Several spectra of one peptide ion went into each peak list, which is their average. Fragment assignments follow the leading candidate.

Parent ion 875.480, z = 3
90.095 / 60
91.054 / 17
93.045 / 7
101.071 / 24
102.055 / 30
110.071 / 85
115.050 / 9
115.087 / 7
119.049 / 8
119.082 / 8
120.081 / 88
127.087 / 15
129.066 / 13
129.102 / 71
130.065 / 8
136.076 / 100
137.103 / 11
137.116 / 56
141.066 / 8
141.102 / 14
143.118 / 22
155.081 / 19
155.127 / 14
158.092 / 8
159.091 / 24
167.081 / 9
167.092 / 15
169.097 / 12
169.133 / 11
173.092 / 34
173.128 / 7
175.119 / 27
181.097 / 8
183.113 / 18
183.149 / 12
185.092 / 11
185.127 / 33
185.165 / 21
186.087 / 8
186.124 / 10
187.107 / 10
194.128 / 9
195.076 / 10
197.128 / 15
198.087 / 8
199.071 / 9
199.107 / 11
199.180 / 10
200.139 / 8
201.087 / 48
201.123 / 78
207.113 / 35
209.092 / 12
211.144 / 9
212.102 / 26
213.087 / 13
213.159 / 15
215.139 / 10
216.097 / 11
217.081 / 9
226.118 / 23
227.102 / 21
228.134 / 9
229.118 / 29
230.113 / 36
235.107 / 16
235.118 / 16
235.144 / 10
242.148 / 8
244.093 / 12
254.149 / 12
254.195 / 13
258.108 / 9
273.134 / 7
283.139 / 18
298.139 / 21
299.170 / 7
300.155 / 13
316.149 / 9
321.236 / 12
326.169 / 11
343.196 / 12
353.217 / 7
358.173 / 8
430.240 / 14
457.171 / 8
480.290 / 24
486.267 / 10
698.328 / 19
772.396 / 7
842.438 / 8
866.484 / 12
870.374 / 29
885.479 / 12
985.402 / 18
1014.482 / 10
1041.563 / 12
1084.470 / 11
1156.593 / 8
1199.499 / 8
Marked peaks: [(102.06, "immonium E"), (158.09, "y1-NH3"), (175.12, "y1"), (197.13, "b2-H2O"), (207.11, "y4-NH3++"), (215.14, "b2"), (430.24, "y4"), (772.40, "y7"), (885.48, "y8"), (1041.56, "y10"), (1156.59, "y11")]
First choice: ITVVPILRAGLGMM(ox)DGVLENVPSAR (confidence 0.45) or ITVVPILRAGLGM(ox)MDGVLENVPSAR (confidence 0.45)
Localization is not certain.

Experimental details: Sample species: Escherichia coli. Precursors were fragmented using HCD.